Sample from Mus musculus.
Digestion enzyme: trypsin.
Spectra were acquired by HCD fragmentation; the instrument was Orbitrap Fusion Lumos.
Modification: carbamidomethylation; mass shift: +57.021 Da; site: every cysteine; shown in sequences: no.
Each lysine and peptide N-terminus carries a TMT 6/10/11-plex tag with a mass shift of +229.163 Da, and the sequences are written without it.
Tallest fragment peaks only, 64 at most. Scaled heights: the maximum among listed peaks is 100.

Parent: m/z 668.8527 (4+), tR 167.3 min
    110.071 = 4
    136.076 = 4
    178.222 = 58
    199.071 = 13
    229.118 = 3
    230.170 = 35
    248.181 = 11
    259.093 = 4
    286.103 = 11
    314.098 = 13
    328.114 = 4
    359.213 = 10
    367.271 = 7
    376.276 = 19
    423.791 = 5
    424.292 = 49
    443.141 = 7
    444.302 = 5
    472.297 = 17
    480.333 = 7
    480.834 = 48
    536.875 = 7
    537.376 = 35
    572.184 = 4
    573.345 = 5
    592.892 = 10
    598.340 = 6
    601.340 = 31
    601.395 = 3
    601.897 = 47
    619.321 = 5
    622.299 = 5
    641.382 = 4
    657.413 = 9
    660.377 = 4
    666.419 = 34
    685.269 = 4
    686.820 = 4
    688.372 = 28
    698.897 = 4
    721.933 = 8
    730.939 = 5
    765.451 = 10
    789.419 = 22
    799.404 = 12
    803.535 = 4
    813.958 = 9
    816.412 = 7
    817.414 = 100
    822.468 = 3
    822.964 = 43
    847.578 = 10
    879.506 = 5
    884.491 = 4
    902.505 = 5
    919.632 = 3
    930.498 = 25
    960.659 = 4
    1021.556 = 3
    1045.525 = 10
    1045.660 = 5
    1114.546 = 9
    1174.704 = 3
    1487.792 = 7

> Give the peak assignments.
376.28 is y1 +K, 367.27 is y2^2 +K, 847.58 is y3 +N, 424.29 is y3^2, 960.66 is y4 +I, 480.83 is y4^2, 537.38 is y5^2 +L, 601.90 is y6^2 +E, 666.42 is y7^2 +E, 730.94 is y8^2 +E, 359.21 is b1 +E, 472.30 is b2 +I, 601.34 is b3 +E, 688.37 is b4 +S, 817.41 is b5 +E, 930.50 is b6 +I, 1045.53 is b7 +D, 592.89 is y6-H2O^2, 657.41 is y7-H2O^2, 721.93 is y8-H2O^2, 765.45 is y9-H3PO4^2, 822.96 is y10-H3PO4^2, 879.51 is y11-H3PO4^2, 799.40 is b5-H2O, 1114.55 is b8-H3PO4, 444.30 is a2, 573.35 is a3, 660.38 is a4, 789.42 is a5, 902.51 is a6, 229.12 is internal-ID, 259.09 is internal-EE, 230.17 is cleaved tag

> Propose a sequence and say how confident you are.
EIESEIDS(+79.97)EEELINKK (very high)

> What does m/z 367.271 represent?
That peak, m/z 367.271, is y2^2: the last 2 residues (KK), charge 2+.

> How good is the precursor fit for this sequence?
That is an error of +0.1 ppm, since the calculated m/z is 668.8526.

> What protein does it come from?
DNA replication licensing factor MCM6 (Mcm6, P97311), residues 755 to 770.

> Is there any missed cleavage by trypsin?
Missed cleavage count: 1; located after K15.